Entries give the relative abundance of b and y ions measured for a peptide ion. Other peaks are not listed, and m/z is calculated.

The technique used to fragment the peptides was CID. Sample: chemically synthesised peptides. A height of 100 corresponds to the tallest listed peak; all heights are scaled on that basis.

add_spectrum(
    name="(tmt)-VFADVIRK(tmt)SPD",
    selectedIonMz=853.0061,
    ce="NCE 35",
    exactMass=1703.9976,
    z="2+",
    mzs=np.array([329.239,476.307,515.816,522.324,547.344,579.838,615.356,662.371,675.387,688.890,694.445,737.961,761.440,786.487,831.489,874.524,944.573,1030.625,1043.641,1158.668,1229.705,1376.774,1474.915]),
    intensities=np.array([19,14,2,37,12,7,2,98,16,9,19,100,16,37,28,9,7,14,72,12,12,26,2]),
    assignment=["b1","b2","b7(2+)","y7(2+)","b3","y8(2+)","y9(2+)","b4","y4","y10(2+)","b8(2+)","b9(2+)","b5","b10(2+)","y5","b6","y6","b7","y7","y8","y9","y10","b9"]
)

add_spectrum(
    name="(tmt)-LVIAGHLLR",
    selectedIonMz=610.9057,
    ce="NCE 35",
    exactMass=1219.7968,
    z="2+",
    mzs=np.array([175.119,269.677,288.203,298.187,333.706,343.254,390.248,401.287,410.766,439.782,442.323,467.308,523.850,538.346,555.407,595.367,626.444,666.405,683.465,779.489,820.524,878.557,933.608,1046.692]),
    intensities=np.array([21,1,31,2,3,88,1,13,76,3,67,67,24,14,40,33,18,37,27,62,23,100,45,51]),
    assignment=["y1","y4(2+)","y2","y5(2+)","y6(2+)","b1","y7(2+)","y3","b6(2+)","y8(2+)","b2","b7(2+)","b8(2+)","y4","b3","y5","b4","y6","b5","y7","b6","y8","b7","b8"]
)

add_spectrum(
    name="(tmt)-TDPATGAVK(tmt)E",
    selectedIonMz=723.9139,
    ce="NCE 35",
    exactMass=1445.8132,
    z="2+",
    mzs=np.array([331.218,446.245,505.318,543.298,558.809,604.387,614.335,650.387,675.424,715.382,732.445,772.404,833.493,843.441,904.530,942.509,1001.583,1116.610]),
    intensities=np.array([5,90,9,1,1,5,15,17,7,17,5,2,5,4,1,4,100,4]),
    assignment=["b1","b2","y2","b3","y9(2+)","y3","b4","b9(2+)","y4","b5","y5","b6","y6","b7","y7","b8","y8","y9"]
)

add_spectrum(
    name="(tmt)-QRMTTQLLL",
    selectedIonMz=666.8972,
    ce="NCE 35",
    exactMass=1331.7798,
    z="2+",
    mzs=np.array([245.186,488.266,514.330,544.808,587.376,601.350,645.370,975.524,1088.608]),
    intensities=np.array([1,16,2,84,14,100,8,5,6]),
    assignment=["y2","b6(2+)","b2","b7(2+)","y5","b8(2+)","b3","b6","b7"]
)

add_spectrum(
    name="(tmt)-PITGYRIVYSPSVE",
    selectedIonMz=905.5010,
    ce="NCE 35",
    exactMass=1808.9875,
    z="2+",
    mzs=np.array([431.214,440.307,515.816,518.246,541.355,565.350,598.376,606.817,635.327,646.882,681.309,685.851,690.398,738.924,742.393,761.440,780.377,782.440,831.974,893.461,917.541,1030.625,1049.563,1129.693,1212.626,1269.647,1292.756,1370.695,1379.788,1483.779,1563.873]),
    intensities=np.array([18,12,5,6,13,11,8,2,2,32,15,4,46,5,2,12,4,100,8,4,5,3,4,15,3,8,8,6,10,3,3]),
    assignment=["y4","b2","b7(2+)","y5","b3","b8(2+)","b4","y10(2+)","y11(2+)","b9(2+)","y6","y12(2+)","b10(2+)","b11(2+)","y13(2+)","b5","y7","b12(2+)","b13(2+)","y8","b6","b7","y9","b8","y10","y11","b9","y12","b10","y13","b12"]
)

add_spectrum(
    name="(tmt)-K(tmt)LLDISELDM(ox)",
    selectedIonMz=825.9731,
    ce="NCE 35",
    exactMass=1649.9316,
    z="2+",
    mzs=np.array([281.080,394.164,521.357,564.873,587.428,610.239,629.395,685.937,700.512,723.323,743.450,813.596,928.623,1041.707,1128.739,1257.782,1370.866]),
    intensities=np.array([1,3,7,7,3,4,29,29,1,4,100,3,9,5,3,4,4]),
    assignment=["y2","y3","b5(2+)","b6(2+)","b1","y5","b7(2+)","b8(2+)","b2","y6","b9(2+)","b3","b4","b5","b6","b7","b8"]
)

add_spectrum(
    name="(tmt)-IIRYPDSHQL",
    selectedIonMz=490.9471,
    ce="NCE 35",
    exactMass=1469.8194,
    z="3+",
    mzs=np.array([242.629,260.160,306.723,388.255,436.781,484.251,494.295,537.811,606.340,612.439,670.370]),
    intensities=np.array([15,10,3,8,8,23,30,8,100,3,10]),
    assignment=["y4(2+)","y2","b3(2+)","b4(2+)","b5(2+)","y4","b6(2+)","b7(2+)","b8(2+)","b3","b9(2+)"]
)

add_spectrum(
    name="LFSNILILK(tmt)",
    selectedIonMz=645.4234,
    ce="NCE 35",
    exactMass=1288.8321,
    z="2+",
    mzs=np.array([261.160,348.192,376.276,462.235,471.831,489.360,515.347,575.319,588.881,602.444,688.403,715.528,801.487,828.612,914.571,942.655,1029.687]),
    intensities=np.array([1,2,100,5,3,99,4,42,3,65,34,82,47,5,49,3,3]),
    assignment=["b2","b3","y1","b4","y6(2+)","y2","y7(2+)","b5","y8(2+)","y3","b6","y4","b7","y5","b8","y6","y7"]
)

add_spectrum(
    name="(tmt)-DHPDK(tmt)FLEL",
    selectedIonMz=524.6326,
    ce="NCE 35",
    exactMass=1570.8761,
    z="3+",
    mzs=np.array([241.632,261.145,345.197,347.672,482.256,545.821,599.835,656.377,694.336,720.898,878.555]),
    intensities=np.array([3,5,18,15,100,64,23,23,3,18,5]),
    assignment=["b2(2+)","y2","b1","b4(2+)","b2","y7(2+)","b6(2+)","b7(2+)","b4","b8(2+)","y5"]
)

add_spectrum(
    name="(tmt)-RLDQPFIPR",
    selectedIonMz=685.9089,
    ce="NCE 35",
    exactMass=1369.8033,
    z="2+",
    mzs=np.array([272.172,385.256,386.271,420.250,493.785,499.355,532.324,550.327,598.853,614.382,629.377,742.441,757.436,872.462,985.547,986.562,1099.646,1196.699]),
    intensities=np.array([5,2,8,1,10,2,3,11,7,100,7,7,83,3,9,6,13,5]),
    assignment=["y2","y3","b1","b5(2+)","b6(2+)","b2","y4","b7(2+)","b8(2+)","b3","y5","b4","y6","y7","y8","b6","b7","b8"]
)